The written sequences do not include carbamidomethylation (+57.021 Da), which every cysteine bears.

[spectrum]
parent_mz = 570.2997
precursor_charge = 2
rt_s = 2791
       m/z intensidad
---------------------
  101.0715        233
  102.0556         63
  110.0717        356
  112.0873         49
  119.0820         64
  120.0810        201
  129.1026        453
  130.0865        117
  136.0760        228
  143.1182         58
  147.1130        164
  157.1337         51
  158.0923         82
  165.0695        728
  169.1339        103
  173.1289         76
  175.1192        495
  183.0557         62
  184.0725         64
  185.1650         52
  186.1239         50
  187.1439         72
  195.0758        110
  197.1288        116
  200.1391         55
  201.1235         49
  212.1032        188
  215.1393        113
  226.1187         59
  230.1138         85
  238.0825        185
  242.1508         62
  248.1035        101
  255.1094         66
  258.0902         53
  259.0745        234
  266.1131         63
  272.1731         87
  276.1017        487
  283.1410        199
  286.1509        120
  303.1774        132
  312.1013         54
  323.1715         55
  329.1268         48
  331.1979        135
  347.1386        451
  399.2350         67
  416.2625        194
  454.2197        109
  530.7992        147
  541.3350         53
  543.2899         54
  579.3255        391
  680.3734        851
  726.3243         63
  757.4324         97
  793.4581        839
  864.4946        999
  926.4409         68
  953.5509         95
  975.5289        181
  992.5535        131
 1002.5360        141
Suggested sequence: M[+15.9949]QALTYLQR
ID confidence: confident
Alternative assignments: n/a
Formula: C49H82N14O15S; Cleavages seen: 8 of 8; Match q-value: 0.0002; Protein: Golgi-specific brefeldin A-resistance guanine nucleotide exchange factor 1 (GBF1, Q92538); Taxon: Homo sapiens
Explained peaks:
ion	m/z
y7	864.4946
y5	680.3734
y6	793.4581
y1	175.1192
b2	276.1017
b3	347.1386
y4	579.3255
b2-NH3	259.0745
imm Q	101.0715
imm Y	136.0760
b3-CH4SO	283.1410
y3	416.2625
b2-CH4SO	212.1032
y8-NH3	975.5289
y2	303.1774
y8	992.5535
y2-NH3	286.1509
int(LT-H2O)	197.1288
int(LT)	215.1393
a2	248.1035
y1-NH3	158.0923
int(LT-CO)	187.1439
y3-NH3	399.2350
int(LQ)	242.1508
b2-H2O	258.0902
imm R-NH3	112.0873
b3-H2O	329.1268

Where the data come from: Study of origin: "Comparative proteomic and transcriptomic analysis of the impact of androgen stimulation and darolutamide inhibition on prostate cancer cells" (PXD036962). Sample source (organism): Homo sapiens. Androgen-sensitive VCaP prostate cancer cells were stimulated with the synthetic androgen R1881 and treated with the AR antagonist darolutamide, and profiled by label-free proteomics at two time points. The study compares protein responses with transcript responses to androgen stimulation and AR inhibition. Sample conditions: strain: VCaP; material: prostate cancer cell line. The proteins underwent trypsin digestion. Instrument = Q Exactive Plus; fragmentation = HCD.